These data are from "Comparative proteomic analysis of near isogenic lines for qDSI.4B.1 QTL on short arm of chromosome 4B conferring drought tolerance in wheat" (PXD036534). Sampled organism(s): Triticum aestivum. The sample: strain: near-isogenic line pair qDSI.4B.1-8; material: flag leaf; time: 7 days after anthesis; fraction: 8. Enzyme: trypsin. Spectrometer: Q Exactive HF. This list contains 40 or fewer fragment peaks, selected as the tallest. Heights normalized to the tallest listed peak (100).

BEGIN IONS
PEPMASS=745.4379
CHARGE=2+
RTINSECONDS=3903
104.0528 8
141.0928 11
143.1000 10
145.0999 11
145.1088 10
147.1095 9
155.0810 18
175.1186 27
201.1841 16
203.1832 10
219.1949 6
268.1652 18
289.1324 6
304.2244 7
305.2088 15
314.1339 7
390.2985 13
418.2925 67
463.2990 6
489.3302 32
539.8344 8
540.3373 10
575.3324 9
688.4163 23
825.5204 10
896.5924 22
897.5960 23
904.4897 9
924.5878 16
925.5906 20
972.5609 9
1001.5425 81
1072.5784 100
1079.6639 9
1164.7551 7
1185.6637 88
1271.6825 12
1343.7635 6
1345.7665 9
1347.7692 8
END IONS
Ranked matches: {"[iTRAQ8plex]-IAPSELGVLMR": "almost certain"}
Monoisotopic mass: 1488.8641 Da
Intensity explained: 50%
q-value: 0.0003
Precursor neutral mass: 1488.861 Da
Matched peaks: [(104.0528, "M immonium"), (175.1186, "y(1)"), (289.1324, "y(2)-NH3"), (314.1339, "internal PSE"), (390.2985, "a(1)"), (418.2925, "b(1)"), (489.3302, "b(2)"), (575.3324, "y(5)"), (688.4163, "y(6)"), (904.4897, "y(8)"), (972.5609, "b(7)"), (1001.5425, "y(9)"), (1072.5784, "y(10)")]